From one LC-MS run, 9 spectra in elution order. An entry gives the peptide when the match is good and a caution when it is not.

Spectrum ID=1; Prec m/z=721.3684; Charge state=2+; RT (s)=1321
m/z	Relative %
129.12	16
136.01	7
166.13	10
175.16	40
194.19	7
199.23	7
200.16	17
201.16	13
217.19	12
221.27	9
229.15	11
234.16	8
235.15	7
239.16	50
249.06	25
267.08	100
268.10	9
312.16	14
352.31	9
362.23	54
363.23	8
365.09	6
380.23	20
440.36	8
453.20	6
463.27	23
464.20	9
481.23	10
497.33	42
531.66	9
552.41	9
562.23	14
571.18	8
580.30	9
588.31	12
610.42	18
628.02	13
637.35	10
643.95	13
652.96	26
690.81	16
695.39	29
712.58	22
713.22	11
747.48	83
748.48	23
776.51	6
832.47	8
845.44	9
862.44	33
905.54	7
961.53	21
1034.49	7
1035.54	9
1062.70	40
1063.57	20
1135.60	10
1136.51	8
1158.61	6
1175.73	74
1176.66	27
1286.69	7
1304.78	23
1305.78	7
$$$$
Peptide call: HELTVDHIGQHR
P(correct): 99%
Next best: -
Ions assigned:
- 267.08: b2
- 747.48: y6
- 1175.73: y10
- 362.23: b3-H2O
- 239.16: a2
- 497.33: y4
- 1062.70: y9
- 175.16: y1
- 862.44: y7
- 695.39: b6
- 1176.66: y10 iso1
- 652.96: y11(2+)
- 249.06: b2-H2O
- 1304.78: y11
- 463.27: b4-H2O
- 748.48: y6 iso1
- 712.58: parent-H2O(2+)
- 961.53: y8
- 380.23: b3
- 1063.57: y9 iso1
- 610.42: y5
- 312.16: y2
- 588.31: y10(2+)
- 481.23: b4
- 845.44: y7-NH3
- 352.31: a3
- 552.41: a5
- 464.20: b4-H2O iso1
- 580.30: b5
- 440.36: y3
- 832.47: b7
- 1305.78: y11 iso1
- 1286.69: y11-H2O
- 1158.61: y10-NH3
- 453.20: a4

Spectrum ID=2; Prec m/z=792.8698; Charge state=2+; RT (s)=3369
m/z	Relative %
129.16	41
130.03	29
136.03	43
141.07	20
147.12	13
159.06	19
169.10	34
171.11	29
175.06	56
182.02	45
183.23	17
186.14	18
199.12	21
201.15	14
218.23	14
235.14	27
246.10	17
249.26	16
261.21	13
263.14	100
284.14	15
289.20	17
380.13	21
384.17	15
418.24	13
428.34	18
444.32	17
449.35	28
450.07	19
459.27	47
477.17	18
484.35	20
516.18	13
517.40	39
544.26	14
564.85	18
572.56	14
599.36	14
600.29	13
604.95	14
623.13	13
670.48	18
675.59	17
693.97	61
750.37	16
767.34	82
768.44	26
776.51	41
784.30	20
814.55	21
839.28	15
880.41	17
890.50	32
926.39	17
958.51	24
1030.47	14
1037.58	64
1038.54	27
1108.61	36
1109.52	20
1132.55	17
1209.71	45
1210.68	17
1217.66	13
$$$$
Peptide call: DM[Oxidation]LTAFNSGDVATAR
P(correct): 99%
Next best: -
Ions assigned:
- 263.14: b2
- 1037.58: y10
- 175.06: y1
- 459.27: b4-H2O
- 1209.71: y12
- 776.51: y8
- 517.40: y5
- 1108.61: y11
- 890.50: y9
- 449.35: a4
- 1038.54: y10 iso1
- 235.14: a2
- 1109.52: y11 iso1
- 477.17: b4
- 1210.68: y12 iso1
- 246.10: y2 or b2-NH3
- 418.24: y4

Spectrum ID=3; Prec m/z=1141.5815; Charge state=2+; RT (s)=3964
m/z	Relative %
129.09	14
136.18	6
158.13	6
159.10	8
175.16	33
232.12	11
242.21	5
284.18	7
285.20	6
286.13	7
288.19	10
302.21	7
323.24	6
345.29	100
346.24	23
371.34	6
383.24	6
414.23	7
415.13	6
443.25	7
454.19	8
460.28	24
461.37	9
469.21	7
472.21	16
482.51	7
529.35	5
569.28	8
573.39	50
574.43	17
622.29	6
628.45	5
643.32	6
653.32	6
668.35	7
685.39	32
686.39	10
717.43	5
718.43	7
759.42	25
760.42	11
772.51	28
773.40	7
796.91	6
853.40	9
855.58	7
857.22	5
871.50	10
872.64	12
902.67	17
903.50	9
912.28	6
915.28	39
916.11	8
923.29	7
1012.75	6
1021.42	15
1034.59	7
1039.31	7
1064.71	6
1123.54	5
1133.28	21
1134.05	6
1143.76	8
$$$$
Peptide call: AGLPDANAMVVGTVDADGRPVTR
P(correct): 90%
Next best: -
Ions assigned:
- 915.28: y18(2+)
- 175.16: y1
- 685.39: y6
- 472.21: y4
- 1021.42: y20(2+) or b11-H2O
- 129.09: b2
- 871.50: y8
- 686.39: y6 iso1
- 853.40: y8-H2O
- 454.19: b5
- 668.35: y6-NH3
- 622.29: b7-NH3
- 158.13: y1-NH3
- 628.45: y5
- 242.21: b3

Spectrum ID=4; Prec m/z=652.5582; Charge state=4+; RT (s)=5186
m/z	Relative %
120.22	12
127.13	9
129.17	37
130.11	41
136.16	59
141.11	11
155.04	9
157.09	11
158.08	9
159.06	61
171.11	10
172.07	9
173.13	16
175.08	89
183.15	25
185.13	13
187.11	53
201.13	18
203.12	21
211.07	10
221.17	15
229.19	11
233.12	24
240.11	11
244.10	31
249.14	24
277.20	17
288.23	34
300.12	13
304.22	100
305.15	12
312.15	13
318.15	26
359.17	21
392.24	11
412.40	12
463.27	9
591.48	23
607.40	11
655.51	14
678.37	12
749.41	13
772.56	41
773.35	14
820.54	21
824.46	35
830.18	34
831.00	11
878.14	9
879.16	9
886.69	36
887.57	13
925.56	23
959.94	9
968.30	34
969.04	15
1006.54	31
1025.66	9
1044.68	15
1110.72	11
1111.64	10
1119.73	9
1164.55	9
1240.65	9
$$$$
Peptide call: GDMTTGTTGTTGTFPRDELHGTPTR
P(correct): 50%
Next best: -
Ions assigned:
- 304.22: b3
- 175.08: y1
- 187.11: y3(2+)
- 173.13: b2
- 120.22: F immonium
- 157.09: y1-H2O
- 155.04: b2-H2O
- 1164.55: y10-NH3 or b13-H2O
- 1025.66: y9

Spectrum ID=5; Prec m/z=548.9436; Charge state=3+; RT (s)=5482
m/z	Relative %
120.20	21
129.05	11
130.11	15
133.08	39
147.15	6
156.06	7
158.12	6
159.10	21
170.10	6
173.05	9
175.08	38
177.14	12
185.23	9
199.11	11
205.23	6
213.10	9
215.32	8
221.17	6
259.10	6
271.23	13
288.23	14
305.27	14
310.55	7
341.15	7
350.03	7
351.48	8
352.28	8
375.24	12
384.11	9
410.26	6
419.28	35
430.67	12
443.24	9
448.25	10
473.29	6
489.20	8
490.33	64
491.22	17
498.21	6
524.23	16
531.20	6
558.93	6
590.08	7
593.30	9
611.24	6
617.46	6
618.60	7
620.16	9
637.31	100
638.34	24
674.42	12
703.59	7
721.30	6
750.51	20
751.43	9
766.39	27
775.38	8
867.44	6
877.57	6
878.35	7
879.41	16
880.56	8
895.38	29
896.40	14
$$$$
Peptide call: GSQHNLEEIFAMLR
P(correct): 99%
Next best: -
Ions assigned:
- 637.31: y5 or b6
- 490.33: y4
- 175.08: y1
- 419.28: y3
- 895.38: b8
- 766.39: b7
- 120.20: F immonium
- 750.51: y6
- 491.22: y4 iso1
- 524.23: b5
- 879.41: y7
- 896.40: b8 iso1
- 288.23: y2
- 271.23: y2-NH3
- 448.25: b8(2+)
- 751.43: y6 iso1
- 384.11: b7(2+)
- 880.56: y7 iso1
- 878.35: b8-NH3
- 410.26: b4
- 158.12: y1-NH3
- 473.29: y4-NH3

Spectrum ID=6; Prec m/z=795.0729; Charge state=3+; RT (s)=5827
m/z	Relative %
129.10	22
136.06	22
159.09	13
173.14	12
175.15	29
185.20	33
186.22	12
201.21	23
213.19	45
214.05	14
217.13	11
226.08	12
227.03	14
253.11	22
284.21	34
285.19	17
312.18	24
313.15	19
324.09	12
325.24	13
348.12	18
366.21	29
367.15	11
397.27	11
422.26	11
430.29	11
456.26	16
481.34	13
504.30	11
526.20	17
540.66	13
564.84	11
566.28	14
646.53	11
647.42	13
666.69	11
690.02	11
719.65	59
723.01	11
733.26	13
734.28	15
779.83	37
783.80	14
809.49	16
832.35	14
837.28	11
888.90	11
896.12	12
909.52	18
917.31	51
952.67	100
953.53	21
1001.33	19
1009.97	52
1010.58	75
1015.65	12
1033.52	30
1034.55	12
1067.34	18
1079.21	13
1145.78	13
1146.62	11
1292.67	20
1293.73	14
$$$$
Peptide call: SGPPQVPWLEPDVGDHLEALAR
P(correct): 90%
Next best: -
Ions assigned:
- 175.15: y1
- 1292.67: y12
- 909.52: y16(2+)
- 809.49: y7
- 566.28: b6
- 832.35: b8-NH3
- 1293.73: y12 iso1
- 159.09: W immonium
- 430.29: y4

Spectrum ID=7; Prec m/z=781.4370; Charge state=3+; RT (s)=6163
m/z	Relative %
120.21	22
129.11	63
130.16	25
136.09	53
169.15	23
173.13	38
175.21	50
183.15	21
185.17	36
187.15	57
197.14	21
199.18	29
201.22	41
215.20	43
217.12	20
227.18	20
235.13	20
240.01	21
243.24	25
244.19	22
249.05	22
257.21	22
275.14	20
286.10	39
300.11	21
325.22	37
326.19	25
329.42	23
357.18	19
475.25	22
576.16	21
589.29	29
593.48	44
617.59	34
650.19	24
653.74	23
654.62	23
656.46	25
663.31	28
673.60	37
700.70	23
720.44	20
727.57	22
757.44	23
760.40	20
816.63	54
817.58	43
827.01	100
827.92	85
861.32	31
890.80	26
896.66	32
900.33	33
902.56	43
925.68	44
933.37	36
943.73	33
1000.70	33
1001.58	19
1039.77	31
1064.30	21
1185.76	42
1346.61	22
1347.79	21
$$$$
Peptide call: KLFSLEVPEIADGSVEIVAVAR
P(correct): 90%
Next best: -
Ions assigned:
- 175.21: y1
- 943.73: y9
- 1000.70: y10
- 896.66: b8-H2O
- 589.29: b5
- 700.70: b13(2+)
- 757.44: y7
- 120.21: F immonium
- 1001.58: y10 iso1

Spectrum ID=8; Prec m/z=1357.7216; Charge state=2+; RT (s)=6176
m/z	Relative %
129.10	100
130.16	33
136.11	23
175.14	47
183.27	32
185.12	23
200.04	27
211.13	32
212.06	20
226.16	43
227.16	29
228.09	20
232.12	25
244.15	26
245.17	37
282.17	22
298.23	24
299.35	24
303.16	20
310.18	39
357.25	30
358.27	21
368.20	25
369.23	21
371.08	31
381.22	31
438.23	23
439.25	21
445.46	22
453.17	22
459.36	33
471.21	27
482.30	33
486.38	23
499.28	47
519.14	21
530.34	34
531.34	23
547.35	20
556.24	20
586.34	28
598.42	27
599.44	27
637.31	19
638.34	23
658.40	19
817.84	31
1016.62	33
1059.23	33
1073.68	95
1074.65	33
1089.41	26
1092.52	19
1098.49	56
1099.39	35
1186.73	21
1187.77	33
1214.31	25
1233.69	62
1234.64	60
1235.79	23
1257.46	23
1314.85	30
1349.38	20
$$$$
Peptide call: SNSPLVGTSTEIVDKLGPFIEAGVQR
P(correct): 90%
Next best: -
Ions assigned:
- 1073.68: y10
- 175.14: y1
- 499.28: b5
- 530.34: y5
- 1059.23: y20(2+)
- 482.30: b5-NH3
- 1016.62: y9
- 1074.65: y10 iso1
- 459.36: y4
- 1314.85: y12
- 598.42: b6
- 368.20: b4-H2O
- 1257.46: y24(2+)
- 185.12: b2-NH3
- 638.34: b7-NH3
- 1186.73: y11 or b12
- 303.16: y2
- 637.31: b7-H2O

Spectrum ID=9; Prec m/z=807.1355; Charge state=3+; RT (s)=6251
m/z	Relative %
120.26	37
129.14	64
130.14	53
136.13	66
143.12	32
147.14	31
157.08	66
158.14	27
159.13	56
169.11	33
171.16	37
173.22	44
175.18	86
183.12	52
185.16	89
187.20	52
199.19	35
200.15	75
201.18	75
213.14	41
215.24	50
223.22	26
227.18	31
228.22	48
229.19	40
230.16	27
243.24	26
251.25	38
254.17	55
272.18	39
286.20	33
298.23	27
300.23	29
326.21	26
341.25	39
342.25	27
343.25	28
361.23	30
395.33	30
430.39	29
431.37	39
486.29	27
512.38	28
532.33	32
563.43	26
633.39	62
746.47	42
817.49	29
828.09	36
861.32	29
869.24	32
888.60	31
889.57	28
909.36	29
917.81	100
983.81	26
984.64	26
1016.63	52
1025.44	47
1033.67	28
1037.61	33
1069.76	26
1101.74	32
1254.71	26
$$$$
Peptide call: GTLVNTPPETLITTVLPEIVRR
P(correct): 90%
Next best: -
Ions assigned:
- 917.81: y16(2+)
- 175.18: y1
- 157.08: y1-H2O
- 159.13: b2
- 1025.44: y18(2+)
- 272.18: b3
- 869.24: y15(2+)
- 909.36: b9
- 430.39: y3
- 343.25: a4
- 243.24: b5(2+)

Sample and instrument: Sample from Mycolicibacterium smegmatis. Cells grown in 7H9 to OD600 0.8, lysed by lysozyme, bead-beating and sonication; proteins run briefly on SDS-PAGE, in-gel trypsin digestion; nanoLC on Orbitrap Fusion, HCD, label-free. Experimental condition: material: whole cells; medium: Middlebrook 7H9; time: mid-exponential phase (OD600 0.8); genotype: wild type. Enzyme: trypsin. Recorded on Orbitrap Fusion. MS2 resolution: low (0.5 m/z tolerance).